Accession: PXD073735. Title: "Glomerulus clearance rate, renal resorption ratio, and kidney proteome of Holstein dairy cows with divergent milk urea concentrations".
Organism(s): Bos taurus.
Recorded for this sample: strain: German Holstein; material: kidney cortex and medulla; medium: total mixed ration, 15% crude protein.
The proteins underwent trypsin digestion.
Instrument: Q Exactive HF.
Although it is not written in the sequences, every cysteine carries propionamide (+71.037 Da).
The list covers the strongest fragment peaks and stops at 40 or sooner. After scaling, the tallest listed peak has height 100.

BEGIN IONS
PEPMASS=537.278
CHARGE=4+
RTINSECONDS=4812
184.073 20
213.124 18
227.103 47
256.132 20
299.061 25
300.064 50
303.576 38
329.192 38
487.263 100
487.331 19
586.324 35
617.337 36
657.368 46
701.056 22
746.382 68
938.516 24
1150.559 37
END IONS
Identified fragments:
227.103 → int(EP)
329.192 → y3
487.263 → y5
586.324 → y6
617.337 → b5
657.368 → y7
746.382 → b6
1150.559 → b10
Peptide: RAFLEEFGAEPELAVSAPGR, 90%
Chemical formula: C96H148N26O30 | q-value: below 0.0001 | From protein: Galactokinase (GALK1, A6H768) | Location: 18-37 | Species: Bos taurus | Neutral mass: 2145.083 Da | Stretches of unproven order: R1-E5, F7-E10, P11-L13, S16-A17, P18-R20